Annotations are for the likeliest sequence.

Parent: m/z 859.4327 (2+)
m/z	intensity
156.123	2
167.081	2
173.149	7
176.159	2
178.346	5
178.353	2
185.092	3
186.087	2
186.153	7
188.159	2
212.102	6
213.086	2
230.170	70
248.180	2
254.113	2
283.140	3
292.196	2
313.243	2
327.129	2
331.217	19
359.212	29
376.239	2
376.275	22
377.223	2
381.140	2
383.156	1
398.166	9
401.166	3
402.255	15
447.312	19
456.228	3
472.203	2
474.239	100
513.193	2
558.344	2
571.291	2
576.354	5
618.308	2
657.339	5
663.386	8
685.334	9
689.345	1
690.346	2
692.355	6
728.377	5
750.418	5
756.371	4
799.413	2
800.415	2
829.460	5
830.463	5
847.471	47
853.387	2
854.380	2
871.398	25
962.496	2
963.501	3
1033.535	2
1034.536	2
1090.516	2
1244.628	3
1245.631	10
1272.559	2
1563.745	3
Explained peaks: b2 = 474.239 | tag ion = 230.170 | y6 = 847.471 | b1 = 359.212 | b6 = 871.398 | y1 = 376.275 | a1 = 331.217 | y2 = 447.312 | b4 = 685.334 | int(DPNA) = 398.166 | y4 = 663.386 | int(PN) = 212.102 | a5 = 728.377 | a4 = 657.339 | y5 = 750.418 | y3 = 576.354 | y6-H2O = 829.460 | b5 = 756.371 | y10 = 1244.628 | int(PS) = 185.092 | b2-H2O = 456.228 | int(PNA) = 283.140 | int(PSSE) = 401.166 | y7 = 962.496 | int(PS-H2O) = 167.081 | int(DPN) = 327.129 | b6-NH3 = 854.380 | int(PSSEA) = 472.203 | b3 = 571.291 | b6-H2O = 853.387 | y3-H2O = 558.344 | int(DP) = 213.086 | int(NA) = 186.087 | y8 = 1033.535
Shortlist: {"[TMT6plex]-EDPNADPSSEAK[TMT6plex]": "very high"}
PTMs: a TMT 6/10/11-plex tag on the N-terminus and a TMT 6/10/11-plex tag on K12
Precursor mass error: -3.7 ppm
Share of listed intensity explained: 80%
Cleavages seen: 11 of 11
Protein: Melanophilin (MLPH, Q9BV36)
Location: 528-539
Taxon: Homo sapiens
Neutral mass: 1716.851 Da
Stretches of unproven order: none

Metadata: Organisms in this study: Homo sapiens and Mus musculus. The study profiles proteome, phosphoproteome and enriched kinome of estrogen receptor-positive breast cancer patient-derived xenograft tumors, including ESR1 fusion-driven models, to find kinase reprogramming that could be targeted. Tumors were compared in multiplexed TMT experiments with deep fractionation and by targeted kinobead assays. Sample details: material: patient-derived xenograft tumor; clinical group: ER-positive breast cancer; fraction: 04. The proteins underwent trypsin digestion. Instrument = LTQ Orbitrap; fragmentation = HCD.